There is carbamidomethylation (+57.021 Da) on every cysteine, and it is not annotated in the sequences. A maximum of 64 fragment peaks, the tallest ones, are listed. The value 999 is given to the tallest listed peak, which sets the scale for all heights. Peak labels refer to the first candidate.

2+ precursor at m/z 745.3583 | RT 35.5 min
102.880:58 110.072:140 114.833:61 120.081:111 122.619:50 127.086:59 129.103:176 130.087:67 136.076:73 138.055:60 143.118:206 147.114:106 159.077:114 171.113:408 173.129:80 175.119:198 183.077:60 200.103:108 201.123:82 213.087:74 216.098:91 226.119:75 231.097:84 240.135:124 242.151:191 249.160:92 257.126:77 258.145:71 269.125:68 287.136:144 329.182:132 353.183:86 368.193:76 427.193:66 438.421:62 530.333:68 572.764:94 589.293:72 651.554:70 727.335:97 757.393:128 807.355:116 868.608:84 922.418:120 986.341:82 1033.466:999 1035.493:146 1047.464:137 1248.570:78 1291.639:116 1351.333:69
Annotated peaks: y1 +R 175.119, y5 589.293, y9 1033.466, y11 +SQ 1248.570, b2 +AV 171.113, b3 +A 242.151, b4 +S 329.182, y2-NH3 287.136, a2 143.118, internal-AS 159.077, internal-SQ 216.098, internal-QP 226.119, internal-VAS-H2O 240.135, internal-VAS 258.145
Leading candidate: AVASQPESMDAVER [confident, 99%]
Modified residues: none | Calculated mass: 1488.6879 Da | Explained intensity: 47% | Bond coverage: 6 of 13 | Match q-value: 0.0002 | Protein: 4'-phosphopantetheine phosphatase (Pank4, Q80YV4) | Location: 463-476 | Species: Mus musculus | Neutral mass: 1488.702 Da | Residues the ladder does not order: A1-V2, P6-M9, D10-E13

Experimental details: Taxon: Mus musculus. Conditions of this sample: material: brain tryptic digest; dose: 100 ng peptide injected. The proteins underwent trypsin digestion. The spectra come from Q Exactive, and fragmentation was by HCD.